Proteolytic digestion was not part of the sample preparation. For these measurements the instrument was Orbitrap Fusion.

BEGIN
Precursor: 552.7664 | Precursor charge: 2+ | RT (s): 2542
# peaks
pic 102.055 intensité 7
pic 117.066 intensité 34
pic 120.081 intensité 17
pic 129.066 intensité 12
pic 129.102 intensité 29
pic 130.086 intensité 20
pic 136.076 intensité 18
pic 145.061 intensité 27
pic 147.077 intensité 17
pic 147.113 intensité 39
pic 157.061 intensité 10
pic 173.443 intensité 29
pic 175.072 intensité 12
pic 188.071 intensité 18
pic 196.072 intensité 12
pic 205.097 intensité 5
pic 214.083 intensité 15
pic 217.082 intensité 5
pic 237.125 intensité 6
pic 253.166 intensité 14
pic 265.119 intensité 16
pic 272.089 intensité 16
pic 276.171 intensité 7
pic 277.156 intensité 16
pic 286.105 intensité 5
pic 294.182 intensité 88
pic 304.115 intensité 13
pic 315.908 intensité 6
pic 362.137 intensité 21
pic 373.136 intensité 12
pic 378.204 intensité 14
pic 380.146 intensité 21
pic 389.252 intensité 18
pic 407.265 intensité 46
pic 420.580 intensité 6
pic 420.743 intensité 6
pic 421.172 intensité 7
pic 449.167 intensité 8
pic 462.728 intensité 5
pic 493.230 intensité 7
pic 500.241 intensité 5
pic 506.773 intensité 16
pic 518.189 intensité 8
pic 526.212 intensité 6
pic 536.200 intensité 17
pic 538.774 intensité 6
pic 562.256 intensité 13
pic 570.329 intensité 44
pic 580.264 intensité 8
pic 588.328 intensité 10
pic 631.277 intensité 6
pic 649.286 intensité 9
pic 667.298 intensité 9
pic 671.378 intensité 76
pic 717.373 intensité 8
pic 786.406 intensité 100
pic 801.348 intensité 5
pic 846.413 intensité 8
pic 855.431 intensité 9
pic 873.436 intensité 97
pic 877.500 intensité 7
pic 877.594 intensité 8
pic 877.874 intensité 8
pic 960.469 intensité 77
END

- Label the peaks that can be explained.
  a2+ at 117.07; imm. F at 120.08; y1-H2O+ at 129.10; y1-NH3+ at 130.09; imm. Y at 136.08; b2+ at 145.06; SS-CO internal at 147.08; y1+ at 147.11; SS-H2O internal at 157.06; SS internal at 175.07; b3-H2O+ at 214.08; DT internal at 217.08; TY-CO internal at 237.13; TY internal at 265.12; y2-H2O+ at 276.17; y2-NH3+ at 277.16; SDT-H2O internal at 286.11; y2+ at 294.18; SDT internal at 304.12; DTY-H2O internal at 362.14; TYL internal at 378.20; DTY internal at 380.15; y3+ at 407.27; DTYL internal at 493.23; y4+ at 570.33; y5+ at 671.38; y6+ at 786.41; y7-H2O+ at 855.43; y7+ at 873.44; y8+ at 960.47

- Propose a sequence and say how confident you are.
  GSSSDTYLFK
Reliability: 0.99
Also possible: -

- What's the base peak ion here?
  You are looking at y6+ at m/z 786.406, which corresponds to the last 6 residues (DTYLFK), charge 1+.

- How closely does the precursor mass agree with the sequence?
  Theoretical m/z = 552.7640, thus error = +4.3 ppm.

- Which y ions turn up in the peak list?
  y1, y2, y3, y4, y5, y6, y7 and y8.